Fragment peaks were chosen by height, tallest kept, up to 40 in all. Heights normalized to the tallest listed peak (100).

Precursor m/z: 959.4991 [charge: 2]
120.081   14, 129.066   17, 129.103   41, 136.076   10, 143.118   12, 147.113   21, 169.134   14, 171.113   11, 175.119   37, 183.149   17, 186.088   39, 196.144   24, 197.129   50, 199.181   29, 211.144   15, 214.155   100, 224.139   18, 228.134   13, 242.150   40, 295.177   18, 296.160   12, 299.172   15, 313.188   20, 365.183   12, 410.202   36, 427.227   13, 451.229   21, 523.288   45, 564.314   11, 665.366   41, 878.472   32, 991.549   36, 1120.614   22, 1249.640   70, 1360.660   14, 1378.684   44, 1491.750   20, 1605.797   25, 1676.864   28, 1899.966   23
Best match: QIANLEEELNVTLFER (confidence 99%)
Calculated mass: 1916.9844 Da
Precursor error: -0.4 ppm
Explained intensity: 73%
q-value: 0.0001
From protein: Transcriptional dual regulator GltC (gltC, P20668)
Protein positions: 35-50
Precursor neutral mass: 1916.984 Da
Fragment annotation:
120.081   14 imm F, 129.066   17 none, 129.103   41 none, 136.076   10 none, 143.118   12 none, 147.113   21 none, 169.134   14 none, 171.113   11 none, 175.119   37 y1+, 183.149   17 none, 186.088   39 int(AN), 196.144   24 none, 197.129   50 none, 199.181   29 none, 211.144   15 none, 214.155   100 a2+, 224.139   18 b2-H2O+, 228.134   13 int(NL), 242.150   40 b2+, 295.177   18 b3-H2O+, 296.160   12 b3-NH3+, 299.172   15 int(IAN), 313.188   20 b3+, 365.183   12 none, 410.202   36 b4-NH3+, 427.227   13 b4+, 451.229   21 y3+, 523.288   45 b5-NH3+, 564.314   11 y4+, 665.366   41 y5+, 878.472   32 y7+, 991.549   36 y8+, 1120.614   22 y9+, 1249.640   70 y10+, 1360.660   14 y11-H2O+, 1378.684   44 y11+, 1491.750   20 y12+, 1605.797   25 y13+, 1676.864   28 y14+, 1899.966   23 none

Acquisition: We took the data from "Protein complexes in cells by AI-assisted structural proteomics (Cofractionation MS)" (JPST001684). Sample from Bacillus subtilis subsp. subtilis str. 168. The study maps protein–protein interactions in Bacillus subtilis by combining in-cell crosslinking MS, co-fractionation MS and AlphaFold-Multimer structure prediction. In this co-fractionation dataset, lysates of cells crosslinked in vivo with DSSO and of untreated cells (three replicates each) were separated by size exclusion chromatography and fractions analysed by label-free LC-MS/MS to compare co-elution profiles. The sample: strain: 168. The sample was digested using trypsin. Instrument = Q Exactive.